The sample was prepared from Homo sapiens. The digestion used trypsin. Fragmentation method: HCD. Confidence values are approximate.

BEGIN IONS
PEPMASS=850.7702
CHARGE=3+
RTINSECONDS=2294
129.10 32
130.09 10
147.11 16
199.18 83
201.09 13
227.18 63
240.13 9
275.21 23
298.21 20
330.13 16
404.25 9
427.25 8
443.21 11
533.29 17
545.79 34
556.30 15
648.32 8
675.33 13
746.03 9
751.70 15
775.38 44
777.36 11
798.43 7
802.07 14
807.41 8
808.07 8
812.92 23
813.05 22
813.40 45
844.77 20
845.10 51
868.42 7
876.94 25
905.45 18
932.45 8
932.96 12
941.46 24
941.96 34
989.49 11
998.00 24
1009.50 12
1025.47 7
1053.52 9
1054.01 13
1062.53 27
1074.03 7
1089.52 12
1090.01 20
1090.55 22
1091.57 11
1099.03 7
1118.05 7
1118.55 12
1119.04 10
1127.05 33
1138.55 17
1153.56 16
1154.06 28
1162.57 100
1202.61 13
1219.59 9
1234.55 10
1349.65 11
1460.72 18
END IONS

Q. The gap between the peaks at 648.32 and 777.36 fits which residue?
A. The gap is 129.04, which matches glutamate (E), residue mass 129.04.

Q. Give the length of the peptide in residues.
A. Length: 22 residues.

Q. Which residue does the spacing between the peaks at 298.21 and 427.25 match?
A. gap=129.04; residue=glutamate (E); residue mass=129.04

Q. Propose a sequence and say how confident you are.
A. LLAEEIEKFQGSDGKKEDEEKK
Probability: 0.99

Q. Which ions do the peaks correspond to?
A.
129.10: y1-H2O
130.09: y1-NH3
147.11: y1
199.18: a2
201.09: internal-AE
227.18: b2
275.21: y2
298.21: b3
330.13: internal-AEE
404.25: y3
427.25: b4
443.21: internal-LAEE
533.29: y4
545.79: y9 2+
556.30: b5
648.32: y5
675.33: y12 2+
751.70: y19 3+
775.38: y20 3+
777.36: y6
798.43: b7
844.77: parent-H2O 3+
845.10: parent-NH3 3+
868.42: y15-NH3 2+
876.94: y15 2+
905.45: y7
932.45: y16-H2O 2+
932.96: y16-H2O 2+ iso1
941.46: y16 2+
941.96: y16 2+ iso1
989.49: y17-NH3 2+
998.00: y17 2+
1009.50: b18 2+
1053.52: y18-H2O 2+
1054.01: y18-NH3 2+
1062.53: y18 2+
1074.03: b19 2+
1118.05: y19-H2O 2+
1118.55: y19-H2O 2+ iso1
1127.05: y19 2+
1138.55: b20 2+
1153.56: y20-H2O 2+
1154.06: y20-NH3 2+
1162.57: y20 2+
1202.61: b21 2+
1349.65: y12
1460.72: b13